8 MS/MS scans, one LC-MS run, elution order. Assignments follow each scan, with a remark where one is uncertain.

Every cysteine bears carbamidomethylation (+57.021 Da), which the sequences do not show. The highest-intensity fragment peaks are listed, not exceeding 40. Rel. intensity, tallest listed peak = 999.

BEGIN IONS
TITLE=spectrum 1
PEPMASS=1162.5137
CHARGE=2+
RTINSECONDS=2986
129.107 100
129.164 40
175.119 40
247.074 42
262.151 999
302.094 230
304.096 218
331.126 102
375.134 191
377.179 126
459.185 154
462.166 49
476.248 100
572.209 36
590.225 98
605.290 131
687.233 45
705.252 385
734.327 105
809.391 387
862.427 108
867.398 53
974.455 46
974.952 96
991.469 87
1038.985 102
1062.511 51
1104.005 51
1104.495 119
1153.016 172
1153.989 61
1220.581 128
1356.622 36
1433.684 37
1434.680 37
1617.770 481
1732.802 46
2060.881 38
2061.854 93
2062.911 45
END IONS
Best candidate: DMGASQDPSGGVSAAEKEEVDSR as its M+2 isotope (firm, 99%)
Peak assignments: 175.12 (y(1)), 247.07 (b(2)), 262.15 (y(2)), 304.10 (b(3)), 331.13 (internal SQD), 375.13 (b(4)), 377.18 (y(3)), 462.17 (b(5)), 476.25 (y(4)), 572.21 (b(6)-H2O), 590.23 (b(6)), 605.29 (y(5)), 705.25 (b(7)), 734.33 (y(6)), 809.39 (y(16)++), 862.43 (y(7)), 974.46 (y(19)++), 974.95 (y(19)++ isotope), 991.47 (y(8)), 1062.51 (y(9)), 1104.01 (y(22)++), 1220.58 (y(11)), 1433.68 (y(14)), 1434.68 (y(14) isotope), 1617.77 (y(16)), 1732.80 (y(17)), 2060.88 (b(21))

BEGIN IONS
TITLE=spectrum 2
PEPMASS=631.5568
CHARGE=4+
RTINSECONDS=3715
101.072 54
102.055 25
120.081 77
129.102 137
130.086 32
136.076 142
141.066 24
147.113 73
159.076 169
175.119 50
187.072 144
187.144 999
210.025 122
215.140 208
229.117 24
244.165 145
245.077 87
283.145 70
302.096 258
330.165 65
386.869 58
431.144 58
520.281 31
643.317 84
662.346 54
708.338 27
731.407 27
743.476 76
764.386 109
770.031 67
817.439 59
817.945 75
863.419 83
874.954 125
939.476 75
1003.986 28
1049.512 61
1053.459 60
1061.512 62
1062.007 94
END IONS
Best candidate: TIDADEEDGDSKSESSILQNLKK as its M+1 isotope (good, 90%)
Peak assignments: 101.07 (Imm-Q), 102.06 (Imm-E), 129.10 (y(1)-H2O), 130.09 (y(1)-NH3), 147.11 (y(1)), 159.08 (internal DA-CO), 187.07 (internal DA), 187.14 (a(2)), 215.14 (b(2)), 229.12 (internal ID), 245.08 (internal DE), 302.10 (internal DAD), 330.17 (b(3)), 431.14 (internal DADE), 743.48 (y(6)), 770.03 (y(21)+++), 817.44 (y(15)++), 817.95 (y(15)++ isotope), 874.95 (y(16)++), 939.48 (y(17)++), 1003.99 (y(18)++), 1061.51 (y(19)++), 1062.01 (y(19)++ isotope)

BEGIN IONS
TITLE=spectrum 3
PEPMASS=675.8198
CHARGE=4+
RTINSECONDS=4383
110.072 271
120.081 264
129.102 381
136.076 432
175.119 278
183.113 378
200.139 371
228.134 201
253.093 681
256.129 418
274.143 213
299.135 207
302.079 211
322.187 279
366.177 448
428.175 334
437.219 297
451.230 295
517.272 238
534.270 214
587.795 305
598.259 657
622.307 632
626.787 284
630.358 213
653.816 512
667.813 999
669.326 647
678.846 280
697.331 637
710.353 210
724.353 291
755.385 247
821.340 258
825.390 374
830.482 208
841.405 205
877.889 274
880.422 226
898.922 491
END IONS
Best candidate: DHLAVVTHVSDCLPSNEQVM[+15.9949]EFR as its M+1 isotope (firm, 99%)
Peak assignments: 110.07 (Imm-H), 120.08 (Imm-F), 175.12 (y(1)), 200.14 (internal QV-CO), 228.13 (internal QV), 253.09 (b(2)), 299.14 (internal PSN), 322.19 (y(2)), 366.18 (b(3)), 428.18 (internal PSNE), 437.22 (b(4)), 451.23 (y(3)), 534.27 (y(4)-CH4SO), 587.80 (b(11)++), 598.26 (y(4)), 626.79 (y(10)++), 667.81 (b(12)++), 697.33 (y(5)), 724.35 (b(13)++), 825.39 (y(6))

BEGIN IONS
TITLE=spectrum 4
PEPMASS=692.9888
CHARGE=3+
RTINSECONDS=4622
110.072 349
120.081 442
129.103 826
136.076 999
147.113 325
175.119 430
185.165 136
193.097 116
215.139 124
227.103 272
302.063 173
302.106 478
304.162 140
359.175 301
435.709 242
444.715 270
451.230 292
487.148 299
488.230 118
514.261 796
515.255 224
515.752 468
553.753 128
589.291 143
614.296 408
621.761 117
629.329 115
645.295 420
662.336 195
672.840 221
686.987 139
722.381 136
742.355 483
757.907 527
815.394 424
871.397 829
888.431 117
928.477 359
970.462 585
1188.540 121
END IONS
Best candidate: RLEDMKDSMVEQYFER as its M+1 isotope (firm, 99%)
Peak assignments: 120.08 (Imm-F), 136.08 (Imm-Y), 175.12 (y(1)), 304.16 (y(2)), 435.71 (b(7)-H2O++), 444.72 (b(7)++), 451.23 (y(3)), 488.23 (b(8)++), 514.26 (b(4)), 553.75 (b(9)++), 614.30 (y(4)), 645.30 (b(5)), 686.99 (p-NH3+++), 742.36 (y(5)), 871.40 (y(6)), 888.43 (b(7)), 970.46 (y(7)), 1188.54 (y(9))

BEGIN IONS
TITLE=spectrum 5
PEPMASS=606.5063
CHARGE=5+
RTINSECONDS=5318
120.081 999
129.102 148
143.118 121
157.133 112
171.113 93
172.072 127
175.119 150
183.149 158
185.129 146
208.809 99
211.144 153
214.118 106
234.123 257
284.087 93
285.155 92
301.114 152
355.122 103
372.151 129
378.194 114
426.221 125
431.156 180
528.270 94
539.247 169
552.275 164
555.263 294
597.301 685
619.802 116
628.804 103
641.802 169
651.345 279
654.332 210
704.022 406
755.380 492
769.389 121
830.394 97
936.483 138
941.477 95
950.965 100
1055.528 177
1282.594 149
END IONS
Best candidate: NGEALAVNFPLVLHHMPDESVTVENHR as its M+3 isotope (good, 90%)
Peak assignments: 120.08 (Imm-F), 143.12 (internal AV-CO), 157.13 (internal AL-CO), 171.11 (internal AV), 172.07 (b(2)), 175.12 (y(1)), 183.15 (internal PL-CO), 185.13 (internal AL), 211.14 (internal PL), 214.12 (internal VN), 284.09 (b(3)-NH3), 285.16 (internal AVN), 301.11 (b(3)), 355.12 (b(4)-NH3), 372.15 (b(4)), 378.19 (y(6)++), 426.22 (y(3)), 539.25 (b(6)-NH3), 555.26 (y(4)), 641.80 (y(11)++), 654.33 (y(5)), 704.02 (y(18)+++), 755.38 (y(6)), 769.39 (b(8)), 941.48 (y(8)), 1055.53 (y(18)++), 1282.59 (y(11))

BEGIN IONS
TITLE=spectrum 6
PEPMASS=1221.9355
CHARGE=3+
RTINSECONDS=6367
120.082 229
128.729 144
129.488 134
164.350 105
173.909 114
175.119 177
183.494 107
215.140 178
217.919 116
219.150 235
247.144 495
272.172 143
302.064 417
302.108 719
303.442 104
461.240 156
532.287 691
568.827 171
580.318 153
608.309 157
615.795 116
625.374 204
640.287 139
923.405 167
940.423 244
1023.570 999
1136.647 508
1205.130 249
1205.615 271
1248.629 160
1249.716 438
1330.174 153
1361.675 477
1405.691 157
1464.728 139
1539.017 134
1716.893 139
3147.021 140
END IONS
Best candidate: FVVDFMNSPESPM[+15.9949]SQSGNDDLVIIGGGHAATLALR as its M+2 isotope (good, 90%)
Peak assignments: 120.08 (Imm-F), 175.12 (y(1)), 215.14 (internal TL), 219.15 (a(2)), 247.14 (b(2)), 461.24 (b(4)), 568.83 (y(12)++), 608.31 (b(5)), 625.37 (y(13)++), 923.41 (b(8)-NH3), 940.42 (b(8)), 1023.57 (y(11)), 1136.65 (y(12)), 1248.63 (y(25)++), 1361.68 (y(27)++)

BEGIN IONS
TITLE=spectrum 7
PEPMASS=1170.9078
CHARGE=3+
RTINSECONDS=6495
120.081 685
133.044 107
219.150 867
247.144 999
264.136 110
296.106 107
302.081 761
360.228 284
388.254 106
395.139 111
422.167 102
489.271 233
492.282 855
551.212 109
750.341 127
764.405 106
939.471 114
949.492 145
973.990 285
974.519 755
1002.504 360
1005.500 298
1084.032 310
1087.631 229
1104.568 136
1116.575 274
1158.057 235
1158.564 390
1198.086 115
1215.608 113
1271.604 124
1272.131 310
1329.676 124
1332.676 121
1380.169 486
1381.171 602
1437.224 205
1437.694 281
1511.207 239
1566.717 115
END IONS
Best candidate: FVIEM[+15.9949]NPSFISDDTPNKDINVSFYNLPFTK as its M+2 isotope (tentative, 55%); or FVIEM[+15.9949]NPSFISDDTPN[+0.9840]KDINVSFYNLPFTK as its M+1 isotope (speculative, 30%); or something else (speculative, 15%)
The extra dalton could be deamidation or an isotope peak.
Peak assignments (first sequence): 120.08 (Imm-F), 219.15 (a(2)), 247.14 (b(2)), 360.23 (b(3)), 489.27 (b(4)), 492.28 (y(4)), 750.34 (b(6)), 1116.58 (y(9)), 1158.06 (y(20)++), 1158.56 (y(20)++ isotope), 1329.68 (y(11)), 1380.17 (y(24)++), 1437.22 (y(25)++), 1566.72 (y(27)-NH3++)

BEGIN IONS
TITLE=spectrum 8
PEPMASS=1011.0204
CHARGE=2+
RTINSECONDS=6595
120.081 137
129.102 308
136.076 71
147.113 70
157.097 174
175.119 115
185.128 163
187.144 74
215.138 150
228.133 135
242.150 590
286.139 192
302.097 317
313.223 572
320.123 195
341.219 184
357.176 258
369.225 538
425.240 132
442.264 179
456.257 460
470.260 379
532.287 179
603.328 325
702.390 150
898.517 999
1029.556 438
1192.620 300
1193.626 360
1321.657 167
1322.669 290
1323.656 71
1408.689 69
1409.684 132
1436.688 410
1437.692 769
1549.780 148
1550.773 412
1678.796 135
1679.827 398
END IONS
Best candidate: LAGVEIDEYMPVVFSPPR as its M+2 isotope (firm, 99%)
Peak assignments: 120.08 (Imm-F), 129.10 (internal GV-CO), 136.08 (Imm-Y), 157.10 (internal GV), 175.12 (y(1)), 185.13 (b(2)), 228.13 (internal AGV), 242.15 (b(3)), 286.14 (internal GVE), 313.22 (a(4)), 341.22 (b(4)), 357.18 (internal AGVE), 369.23 (y(3)), 442.26 (a(5)), 456.26 (y(4)), 470.26 (b(5)), 603.33 (y(5)), 702.39 (y(6)), 898.52 (y(8)), 1029.56 (y(9)), 1192.62 (y(10)), 1193.63 (y(10) isotope), 1321.66 (y(11)), 1322.67 (y(11) isotope), 1436.69 (y(12)), 1437.69 (y(12) isotope), 1549.78 (y(13)), 1550.77 (y(13) isotope)

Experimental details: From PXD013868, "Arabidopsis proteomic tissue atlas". Organism(s): Arabidopsis thaliana. Atlas of the proteome and phosphoproteome of 30 tissues of Arabidopsis thaliana Col-0, with protein complex profiling by size-exclusion chromatography in leaf, flower and root, and a seed protein chase experiment with cycloheximide or MG132 over 8 to 24 h. Each sample was deeply fractionated offline, so runs are fractions of samples. The sample: strain: Columbia-0; genotype: wild type. Proteolysis: trypsin. Setup: Q Exactive HF, HCD.